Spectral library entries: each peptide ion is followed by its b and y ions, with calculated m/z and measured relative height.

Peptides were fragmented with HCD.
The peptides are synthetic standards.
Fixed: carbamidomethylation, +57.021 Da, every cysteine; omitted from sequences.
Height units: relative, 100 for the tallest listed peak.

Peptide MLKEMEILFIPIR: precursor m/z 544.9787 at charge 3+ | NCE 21
175.12;2 y1
193.13;6 y3^2+
245.13;2 b2
249.67;6 y4^2+
323.21;10 y5^2+
379.75;12 y6^2+
381.68;5 b6^2+
385.26;80 y3
438.22;21 b7^2+
494.76;22 b8^2+
498.34;33 y4
568.30;17 b9^2+
624.84;5 b10^2+
645.41;100 y5
694.90;5 y11^2+
751.44;4 y12^2+
758.49;22 y6
762.35;24 b6
871.58;2 y7
875.44;56 b7
988.52;25 b8
1135.59;16 b9
1248.67;2 b10

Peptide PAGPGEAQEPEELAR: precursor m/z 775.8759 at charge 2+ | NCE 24
169.10;5 b2
175.12;7 y1
226.12;10 b3
246.16;4 y2
323.17;1 b4
359.24;6 y3
380.19;4 b5
488.28;5 y4
509.24;17 b6
580.27;9 b7
617.33;1 y5
663.32;51 y12^2+
691.83;100 y13^2+
708.33;7 b8
714.38;41 y6
727.35;19 y14^2+
837.37;15 b9
843.42;19 y7
971.48;19 y8
1042.52;27 y9
1063.47;2 b11
1171.56;3 y10
1192.51;2 b12
1228.58;4 y11
1305.60;1 b13
1325.63;7 y12
1376.63;1 b14
1382.65;7 y13
1453.69;2 y14

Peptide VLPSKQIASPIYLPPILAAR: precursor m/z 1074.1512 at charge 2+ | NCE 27
175.12;4 y1
525.34;3 b5
640.41;4 y6
653.40;11 b6
737.47;42 y7
766.48;17 b7
837.52;15 b8
850.55;9 y8
876.03;6 y16^2+
924.55;17 b9
968.07;100 y18^2+
1013.61;9 y9
1024.62;9 y19^2+
1223.75;73 y11
1310.78;40 y12
1381.82;50 y13
1410.84;15 b13
1494.90;24 y14
1622.96;23 y15

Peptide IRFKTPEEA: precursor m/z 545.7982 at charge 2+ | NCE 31
219.10;10 y2
270.19;15 b2
323.71;5 b5^2+
348.14;4 y3
372.23;17 b6^2+
417.26;3 b3
436.75;67 b7^2+
445.19;60 y4
501.27;100 b8^2+
545.36;51 b4
646.40;67 b5
821.40;7 y7
872.50;48 b7
977.51;3 y8
1001.54;3 b8

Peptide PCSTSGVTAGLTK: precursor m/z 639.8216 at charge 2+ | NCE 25
147.11;18 y1
248.16;19 y2
258.09;100 b2
345.12;25 b3
418.27;9 y4
446.17;9 b4
511.28;18 y11^2+
533.20;8 b5
590.35;10 y6
591.30;43 y12^2+
689.29;8 b7
746.44;23 y8
833.47;25 y9
934.52;21 y10
1021.55;99 y11
1181.58;22 y12

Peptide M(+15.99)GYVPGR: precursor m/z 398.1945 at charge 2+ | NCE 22
175.12;2 y1
205.06;20 b2
214.63;1 y4^2+
232.14;3 y2
296.17;1 y5^2+
329.19;100 y3
368.13;46 b3
428.26;52 y4
467.20;12 b4
564.25;1 b5
591.32;26 y5
648.35;24 y6

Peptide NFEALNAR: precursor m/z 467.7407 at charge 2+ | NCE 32
175.12;10 y1
237.15;1 y4^2+
246.16;5 y2
262.12;17 b2
272.66;1 y5^2+
360.20;18 y3
391.16;10 b3
410.72;1 y7^2+
462.20;1 b4
473.28;27 y4
544.32;86 y5
673.36;100 y6
820.43;5 y7

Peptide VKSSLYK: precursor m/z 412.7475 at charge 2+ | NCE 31
147.11;26 y1
228.17;7 b2
310.18;33 y2
315.20;1 b3
363.21;18 y6^2+
510.29;9 y4
515.32;2 b5
597.32;100 y5
678.38;2 b6
725.42;39 y6

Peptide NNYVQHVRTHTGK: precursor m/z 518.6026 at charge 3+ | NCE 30
147.11;5 y1
204.13;9 y2
229.09;33 b2
305.18;13 y3
350.20;3 y6^2+
392.16;13 b3
399.73;6 y7^2+
442.24;1 y4
468.26;25 y8^2+
506.26;1 b8^2+
532.29;47 y9^2+
543.29;2 y5
581.83;94 y10^2+
663.36;100 y11^2+
699.39;7 y6
704.35;1 b12^2+
720.38;27 y12^2+
798.46;9 y7
935.52;12 y8
1063.58;3 y9

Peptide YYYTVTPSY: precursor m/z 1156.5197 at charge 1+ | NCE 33
182.08;4 y1
269.11;21 y2
327.13;100 b2
366.17;72 y3
467.21;42 y4
490.20;22 b3
591.24;20 b4
690.31;3 b5
791.36;3 b6

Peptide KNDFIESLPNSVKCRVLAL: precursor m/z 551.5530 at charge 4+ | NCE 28
132.10;8 y1
203.14;1 y2
309.67;1 b5^2+
358.17;2 b3
374.19;2 b6^2+
417.70;3 b7^2+
419.58;11 y11^3+
457.27;1 y12^3+
505.24;26 b4
523.31;1 y9^2+
580.33;3 y10^2+
618.32;16 b5
628.86;100 y11^2+
667.69;1 b17^3+
685.40;6 y12^2+
691.37;4 b18^3+
728.92;30 y13^2+
731.42;2 y6
747.37;5 b6
793.44;26 y14^2+
834.40;10 b7
859.52;2 y7
947.48;1 b8
1045.62;1 y9

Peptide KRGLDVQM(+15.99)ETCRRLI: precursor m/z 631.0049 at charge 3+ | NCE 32
132.10;12 y1
245.19;5 y2
285.20;16 b2
285.67;5 b5^2+
335.21;6 b6^2+
399.24;18 b7^2+
401.29;9 y3
409.74;44 y6^2+
474.26;15 y7^2+
537.27;11 b9^2+
570.34;100 b5
661.34;65 y10^2+
669.40;15 b6
718.85;9 y11^2+
797.46;11 b7
803.91;30 y13^2+

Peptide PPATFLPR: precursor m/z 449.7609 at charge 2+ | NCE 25
175.12;2 y1
195.11;4 b2
266.15;3 b3
266.67;1 y4^2+
272.17;4 y2
317.19;1 y5^2+
367.20;2 b4
385.26;5 y3
401.23;100 y7^2+
532.32;9 y4
627.35;3 b6
633.37;22 y5
704.41;25 y6
724.40;1 b7
801.46;60 y7